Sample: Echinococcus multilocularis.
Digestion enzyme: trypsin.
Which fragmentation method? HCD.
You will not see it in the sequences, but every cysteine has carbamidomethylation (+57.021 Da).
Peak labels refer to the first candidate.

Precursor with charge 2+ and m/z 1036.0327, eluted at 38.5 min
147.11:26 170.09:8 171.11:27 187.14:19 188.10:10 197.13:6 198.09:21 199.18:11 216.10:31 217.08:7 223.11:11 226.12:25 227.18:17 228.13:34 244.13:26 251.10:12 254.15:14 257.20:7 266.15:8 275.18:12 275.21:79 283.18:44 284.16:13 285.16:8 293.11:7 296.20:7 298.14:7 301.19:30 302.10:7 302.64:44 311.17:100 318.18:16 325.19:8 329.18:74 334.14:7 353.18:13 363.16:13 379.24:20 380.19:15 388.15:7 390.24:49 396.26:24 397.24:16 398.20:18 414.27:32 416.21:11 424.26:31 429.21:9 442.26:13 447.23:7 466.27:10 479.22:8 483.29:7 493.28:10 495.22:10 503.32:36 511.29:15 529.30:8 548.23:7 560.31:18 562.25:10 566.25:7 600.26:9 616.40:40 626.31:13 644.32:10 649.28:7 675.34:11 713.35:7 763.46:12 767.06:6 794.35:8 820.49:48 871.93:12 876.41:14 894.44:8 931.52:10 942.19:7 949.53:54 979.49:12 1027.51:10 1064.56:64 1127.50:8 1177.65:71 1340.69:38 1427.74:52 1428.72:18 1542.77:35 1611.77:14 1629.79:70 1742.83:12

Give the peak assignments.
147.11 -> y1 +K, 275.21 -> y2 +K, 390.24 -> y3 +D, 503.32 -> y4 +L, 616.40 -> y5 +L, 763.46 -> y6 +F, 820.49 -> y7 +G, 949.53 -> y8 +E, 1064.56 -> y9 +D, 1177.65 -> y10 +L, 1340.69 -> y11 +Y, 1427.74 -> y12 +S, 1542.77 -> y13 +D, 1629.79 -> y14 +S, 871.93 -> y15^2+ +L, 979.49 -> y18^2+ +GGT, 171.11 -> b2 +LG, 228.13 -> b3 +G, 329.18 -> b4 +T, 442.26 -> b5 +L, 529.30 -> b6 +S, 644.32 -> b7 +D, 257.20 -> y2-H2O, 931.52 -> y8-H2O, 1611.77 -> y14-H2O, 311.17 -> b4-H2O, 424.26 -> b5-H2O, 511.29 -> b6-H2O, 626.31 -> b7-H2O, 713.35 -> b8-H2O, 876.41 -> b9-H2O, 301.19 -> a4, 414.27 -> a5, 1027.51 -> precursor-NH3^2+, 198.09 -> GGT-H2O internal, 199.18 -> LL-CO internal, 216.10 -> GGT internal, 223.11 -> SY-CO internal, 227.18 -> LL internal, 244.13 -> DK internal, 251.10 -> SY internal, 318.18 -> GFL internal, 334.14 -> EGF internal, 447.23 -> EGFL internal

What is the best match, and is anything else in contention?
{"LGGTLSDSYLDEGFLLDKK": "99%"}

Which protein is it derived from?
T-complex protein 1 subunit beta (EmuJ_000702700, A0A068Y3Z8), residues 286 to 304.